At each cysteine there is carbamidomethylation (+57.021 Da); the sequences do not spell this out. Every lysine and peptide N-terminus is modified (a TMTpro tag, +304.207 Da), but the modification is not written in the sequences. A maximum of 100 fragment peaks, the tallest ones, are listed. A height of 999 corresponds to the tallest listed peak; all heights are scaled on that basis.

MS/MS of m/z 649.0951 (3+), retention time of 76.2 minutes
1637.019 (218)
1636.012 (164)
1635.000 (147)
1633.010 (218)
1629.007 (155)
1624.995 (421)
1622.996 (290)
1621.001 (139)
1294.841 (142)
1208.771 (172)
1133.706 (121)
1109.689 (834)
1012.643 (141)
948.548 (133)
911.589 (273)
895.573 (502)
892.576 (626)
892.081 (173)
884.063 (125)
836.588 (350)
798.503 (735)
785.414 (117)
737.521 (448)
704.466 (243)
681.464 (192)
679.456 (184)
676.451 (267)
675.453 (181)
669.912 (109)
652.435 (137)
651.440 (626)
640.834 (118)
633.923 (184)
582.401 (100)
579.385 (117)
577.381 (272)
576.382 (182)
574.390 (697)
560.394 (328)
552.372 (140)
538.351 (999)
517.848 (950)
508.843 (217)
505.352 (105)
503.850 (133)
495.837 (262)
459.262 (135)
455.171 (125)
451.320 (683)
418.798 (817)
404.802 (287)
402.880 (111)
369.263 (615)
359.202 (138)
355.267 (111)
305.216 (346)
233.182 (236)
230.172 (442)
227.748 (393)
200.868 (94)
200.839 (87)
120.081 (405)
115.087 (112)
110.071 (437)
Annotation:
451.320 y1+
538.351 y2+
651.440 y3+
798.503 y4+
911.589 y5+
1012.643 y6+
1109.689 y7+
1208.771 y8+
737.521 b1+
369.263 b1++
836.588 b2+
418.798 b2++
517.848 b4++
574.390 b5++
1294.841 b6+
704.466 b7++
508.843 b4-H2O++
459.262 PTIF internal
120.081 immonium F
305.216 intact tag
Interpretation: KVPTIFLSK, 99%
Calculated monoisotopic mass: 1944.2594 Da
Matched intensity: 52%
Backbone bonds with an ion: 8 of 8
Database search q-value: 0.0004
Species: Homo sapiens
Order not fixed by the main ion series: none

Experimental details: The sample under study is from Homo sapiens. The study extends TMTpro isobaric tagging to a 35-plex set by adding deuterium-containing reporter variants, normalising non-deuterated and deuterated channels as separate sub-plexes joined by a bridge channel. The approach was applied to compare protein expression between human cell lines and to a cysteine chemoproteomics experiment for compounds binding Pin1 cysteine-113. Experimental condition: material: cells. Proteins were subjected to digestion with trypsin. The fragmentation method was HCD.